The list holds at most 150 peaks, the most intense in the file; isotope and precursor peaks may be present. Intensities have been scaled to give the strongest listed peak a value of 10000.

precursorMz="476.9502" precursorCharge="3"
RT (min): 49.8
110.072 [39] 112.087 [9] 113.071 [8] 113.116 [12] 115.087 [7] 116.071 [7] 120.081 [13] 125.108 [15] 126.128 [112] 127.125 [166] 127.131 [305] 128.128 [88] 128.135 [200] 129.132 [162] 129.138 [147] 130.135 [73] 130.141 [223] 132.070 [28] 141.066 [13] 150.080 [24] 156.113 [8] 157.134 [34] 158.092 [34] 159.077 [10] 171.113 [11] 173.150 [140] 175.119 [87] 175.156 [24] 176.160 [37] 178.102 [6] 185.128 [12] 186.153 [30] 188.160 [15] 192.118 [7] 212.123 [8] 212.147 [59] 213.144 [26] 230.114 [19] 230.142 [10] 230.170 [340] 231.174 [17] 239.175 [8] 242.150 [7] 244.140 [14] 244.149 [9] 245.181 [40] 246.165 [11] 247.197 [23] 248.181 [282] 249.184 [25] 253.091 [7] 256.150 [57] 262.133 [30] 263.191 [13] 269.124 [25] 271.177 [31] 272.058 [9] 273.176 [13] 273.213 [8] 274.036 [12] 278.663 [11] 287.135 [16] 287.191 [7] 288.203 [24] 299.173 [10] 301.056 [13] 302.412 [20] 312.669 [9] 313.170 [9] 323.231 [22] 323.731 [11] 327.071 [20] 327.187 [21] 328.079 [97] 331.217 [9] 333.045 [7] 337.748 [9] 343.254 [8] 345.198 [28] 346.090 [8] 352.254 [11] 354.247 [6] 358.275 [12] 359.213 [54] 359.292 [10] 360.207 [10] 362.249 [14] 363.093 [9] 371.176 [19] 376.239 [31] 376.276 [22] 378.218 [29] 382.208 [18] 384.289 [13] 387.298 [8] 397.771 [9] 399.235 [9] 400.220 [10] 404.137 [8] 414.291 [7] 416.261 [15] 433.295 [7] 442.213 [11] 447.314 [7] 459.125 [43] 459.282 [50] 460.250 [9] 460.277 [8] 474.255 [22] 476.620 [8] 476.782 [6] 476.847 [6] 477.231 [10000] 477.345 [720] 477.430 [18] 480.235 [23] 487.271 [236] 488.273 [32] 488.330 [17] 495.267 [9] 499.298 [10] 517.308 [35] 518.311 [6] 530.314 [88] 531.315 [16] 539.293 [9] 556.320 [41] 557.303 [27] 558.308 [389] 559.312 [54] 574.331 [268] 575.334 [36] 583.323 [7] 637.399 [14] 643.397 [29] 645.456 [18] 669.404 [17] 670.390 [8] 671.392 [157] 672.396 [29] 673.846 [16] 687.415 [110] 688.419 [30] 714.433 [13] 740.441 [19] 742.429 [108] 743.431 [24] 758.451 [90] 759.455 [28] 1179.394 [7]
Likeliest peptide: (+229.16)-EQALALGTQLR
Confidence in the match: secure, 99%
Competing matches: none found
PTMs: a TMT 6/10/11-plex tag on the N-terminus
Elemental formula: C59[13C]4H110N17[15N]O19
Calculated monoisotopic mass: 1427.8299 Da
Intensity explained: 25%
Cleavages seen: 10 of 10
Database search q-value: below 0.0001
Precursor neutral mass: 1427.829 Da
Labelled peaks:
- 112.087: imm R-17
- 126.128: tag reporter
- 127.125: tag reporter
- 127.131: tag reporter
- 128.128: tag reporter
- 128.135: tag reporter
- 129.132: tag reporter
- 129.138: tag reporter
- 130.135: tag reporter
- 130.141: tag reporter
- 141.066: GT-18 internal
- 157.134: AL-28 internal
- 158.092: y1-17
- 159.077: GT internal
- 171.113: LG internal
- 175.119: y1
- 185.128: AL internal
- 230.114: TQ internal
- 230.170: intact tag
- 231.174: intact tag M+1
- 242.150: QL internal
- 269.124: GTQ-18 internal
- 271.177: y2-17
- 278.663: y5-18^2
- 287.135: GTQ internal
- 288.203: y2
- 331.217: a1
- 359.213: b1
- 399.235: y3-17
- 400.220: LGTQ internal
- 416.261: y3
- 487.271: b2
- 488.273: b2 M+1
- 499.298: y4-18
- 517.308: y4
- 518.311: y4 M+1
- 530.314: a3
- 531.315: a3 M+1
- 556.320: y5-18
- 557.303: y5-17
- 558.308: b3
- 559.312: b3 M+1
- 574.331: y5
- 575.334: y5 M+1
- 643.397: a4
- 669.404: y6-18
- 670.390: y6-17
- 671.392: b4
- 672.396: b4 M+1
- 687.415: y6
- 688.419: y6 M+1
- 714.433: a5
- 740.441: y7-18
- 742.429: b5
- 743.431: b5 M+1
- 758.451: y7
- 759.455: y7 M+1

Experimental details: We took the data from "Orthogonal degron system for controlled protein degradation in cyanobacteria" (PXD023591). The sample was sourced from Synechococcus elongatus PCC 7942 = FACHB-805. Recorded for this sample: strain: PCC 7942; method: TMT labelling, nanoLC-MS/MS Q Exactive HF-X, HCD DDA; mixed conditions: uninduced, 2 h induced, 4 h induced degron system (3 replicates each). The proteins were cleaved with trypsin.